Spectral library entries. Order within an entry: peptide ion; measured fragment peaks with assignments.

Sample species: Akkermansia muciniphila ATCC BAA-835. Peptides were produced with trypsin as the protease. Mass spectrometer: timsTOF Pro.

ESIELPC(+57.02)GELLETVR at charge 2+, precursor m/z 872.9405
• (284.160,3.7)
• (312.152,25.0) b(3)-H2O+
• (313.363,1.4)
• (330.167,2.7) b(3)+
• (354.162,5.1)
• (356.219,2.5) int(IEL)
• (376.241,4.5)
• (398.217,4.8)
• (413.203,3.5)
• (423.228,3.8)
• (424.173,4.1)
• (441.193,24.5) b(4)-H2O+
• (443.251,4.7) int(SIEL)
• (453.230,7.4)
• (459.207,51.7) b(4)+
• (460.115,1.5)
• (470.197,4.0)
• (474.216,3.6)
• (487.240,4.4)
• (504.270,1.7) y(4)+
• (505.283,4.0)
• (508.282,4.0)
• (526.286,1.9)
• (527.270,3.7)
• (544.299,20.4) a(5)+
• (554.278,14.0) b(5)-H2O+
• (557.239,3.2) int(PC(+57.02)GEL)
• (572.255,4.2)
• (572.288,54.3) b(5)+
• (589.292,4.0)
• (601.296,4.1)
• (617.361,3.7) y(5)+
• (627.854,5.0)
• (628.036,3.8)
• (638.314,2.2)
• (643.839,29.2) y(11)++
• (645.340,7.9)
• (651.326,5.4) b(6)-H2O+
• (653.362,6.5)
• (658.411,3.3)
• (669.335,3.8) b(6)+
• (702.344,4.9)
• (708.870,4.6)
• (730.445,6.3) y(6)+
• (732.453,4.9)
• (773.344,3.0)
• (790.366,1.9)
• (807.878,3.6)
• (811.939,5.3)
• (859.498,3.7) y(7)+
• (864.426,1.7) prec-NH3++
• (1027.515,1.5)
• (1077.553,1.6)
• (1156.584,3.2) y(10)-NH3+
• (1173.529,1.4)
• (1173.588,100.0) y(10)+
• (1174.239,1.4)
• (1174.560,8.7)
• (1176.586,8.1)
• (1176.967,1.8)
• (1177.570,2.4)
• (1286.680,2.8) y(11)+
• (1744.873,61.3) prec+
Reliability: 0.99

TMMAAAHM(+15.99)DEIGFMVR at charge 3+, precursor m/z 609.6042
• (194.133,2.3)
• (205.103,6.8) a(2)+
• (233.098,5.0) b(2)+
• (274.121,3.8) int(MAA)
• (274.190,2.5) y(2)+
• (334.131,1.8)
• (340.150,2.0)
• (343.141,2.8)
• (351.178,3.0) int(AAAH)
• (355.133,3.7)
• (357.178,1.8)
• (424.257,1.9)
• (428.665,1.8)
• (444.741,1.9)
• (454.165,2.1)
• (457.292,1.8)
• (462.677,2.7)
• (465.175,2.4)
• (475.733,2.3)
• (475.878,2.0)
• (479.681,2.2) b(9)-H2O++
• (482.266,2.1)
• (497.236,2.9)
• (502.680,2.6)
• (522.182,1.9)
• (529.164,2.0)
• (530.176,1.8)
• (532.707,2.2)
• (538.613,2.3)
• (539.208,3.4)
• (552.235,2.0)
• (554.926,2.3)
• (555.720,2.2)
• (556.153,2.0)
• (558.076,2.0)
• (561.659,2.9)
• (563.730,2.9)
• (564.222,2.0)
• (565.247,3.8)
• (568.740,1.8)
• (576.254,2.4)
• (578.234,2.3)
• (578.786,1.9)
• (579.049,2.3)
• (579.216,3.6)
• (586.742,2.8)
• (588.774,2.0)
• (592.750,1.8)
• (601.219,2.3)
• (601.250,1.7)
• (601.770,1.9)
• (602.752,2.0)
• (611.733,2.2)
• (625.783,8.8) y(10)++
• (626.285,10.4) y(10)++ 13C
• (629.253,5.4) b(12)-H2O++
• (629.301,1.8) y(11)-CH4SO++
• (629.805,1.8) y(11)-CH4SO++ 13C
• (646.317,2.3)
• (652.247,2.3)
• (658.391,1.9)
• (661.304,11.9) y(11)++
• (664.823,3.9) y(12)-CH4SO++
• (665.319,4.2) y(12)-CH4SO++ 13C
• (691.835,2.0)
• (694.342,1.8)
• (696.829,5.4) y(12)++
• (697.698,2.3)
• (703.401,1.9)
• (722.396,6.4) y(6)+
• (734.349,3.1)
• (735.384,2.0)
• (744.267,3.3)
• (755.339,1.9)
• (768.363,2.3)
• (789.352,1.8) y(14)-NH3++
• (831.890,3.4)
• (840.468,2.1)
• (848.433,2.6)
• (864.389,2.4)
• (865.375,2.2)
• (966.469,5.5) y(8)+
• (979.423,2.0)
• (1009.471,1.8)
• (1010.496,8.9)
• (1049.511,2.6) y(9)-CH4SO+
• (1102.575,9.6)
• (1108.563,3.4)
• (1173.443,7.7)
• (1186.570,12.5) y(10)-CH4SO+
• (1216.537,9.9)
• (1217.468,17.5)
• (1393.635,14.3)
• (1399.670,13.7) y(13)-CH4SO+
• (1445.650,4.5) y(13)-H2O+
• (1463.666,40.8) y(13)+
• (1530.712,27.7) y(14)-CH4SO+
• (1594.709,100.0) y(14)+
• (1825.803,10.0)
• (1831.915,3.2)
Reliability: 0.99